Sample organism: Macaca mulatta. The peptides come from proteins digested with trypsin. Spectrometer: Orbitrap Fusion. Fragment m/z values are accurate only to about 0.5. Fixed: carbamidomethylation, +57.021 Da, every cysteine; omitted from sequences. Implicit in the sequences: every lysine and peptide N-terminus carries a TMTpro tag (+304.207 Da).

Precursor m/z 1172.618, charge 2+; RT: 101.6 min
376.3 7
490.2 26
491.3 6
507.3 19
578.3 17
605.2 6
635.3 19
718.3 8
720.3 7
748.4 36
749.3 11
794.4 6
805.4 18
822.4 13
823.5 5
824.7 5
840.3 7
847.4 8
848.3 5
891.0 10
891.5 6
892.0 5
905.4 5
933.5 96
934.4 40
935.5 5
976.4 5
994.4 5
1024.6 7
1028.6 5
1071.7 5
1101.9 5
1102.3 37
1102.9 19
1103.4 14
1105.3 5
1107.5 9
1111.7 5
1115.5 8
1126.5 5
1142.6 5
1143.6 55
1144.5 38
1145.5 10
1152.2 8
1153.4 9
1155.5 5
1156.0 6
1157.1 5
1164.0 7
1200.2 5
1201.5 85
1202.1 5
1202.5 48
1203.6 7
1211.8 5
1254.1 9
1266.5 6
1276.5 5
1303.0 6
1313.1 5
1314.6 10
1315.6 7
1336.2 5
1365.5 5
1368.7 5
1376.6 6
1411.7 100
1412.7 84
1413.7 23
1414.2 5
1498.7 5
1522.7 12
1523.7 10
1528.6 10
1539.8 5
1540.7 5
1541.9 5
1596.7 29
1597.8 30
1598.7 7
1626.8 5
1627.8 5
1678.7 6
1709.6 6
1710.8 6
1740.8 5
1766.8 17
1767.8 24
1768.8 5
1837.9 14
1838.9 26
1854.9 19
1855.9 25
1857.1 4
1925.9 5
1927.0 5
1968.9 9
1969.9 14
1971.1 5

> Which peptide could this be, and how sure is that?
AMAGLGQPLPQEELDAMIR (confidence 99%)

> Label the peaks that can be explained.
- 376.3: b(1)
- 490.2: y(4)
- 491.3: y(4) 13C
- 507.3: b(2)
- 578.3: b(3)
- 605.2: y(5)
- 635.3: b(4)
- 718.3: y(6)
- 748.4: b(5)
- 749.3: b(5) 13C
- 805.4: b(6)
- 847.4: y(7)
- 848.3: y(7) 13C
- 905.4: a(7)
- 933.5: b(7)
- 934.4: b(7) 13C
- 976.4: y(8)
- 1143.6: b(9)
- 1144.5: b(9) 13C
- 1201.5: y(10)
- 1314.6: y(11)
- 1315.6: y(11) 13C
- 1368.7: b(11)
- 1411.7: y(12)
- 1412.7: y(12) 13C
- 1522.7: y(13)-NH3
- 1523.7: y(13)-NH3 13C
- 1539.8: y(13)
- 1540.7: y(13) 13C
- 1596.7: y(14)
- 1597.8: y(14) 13C
- 1626.8: b(13)
- 1627.8: b(13) 13C
- 1766.8: y(16)
- 1837.9: y(17)
- 1854.9: b(15)
- 1855.9: b(15) 13C
- 1925.9: b(16)
- 1927.0: b(16) 13C
- 1968.9: y(18)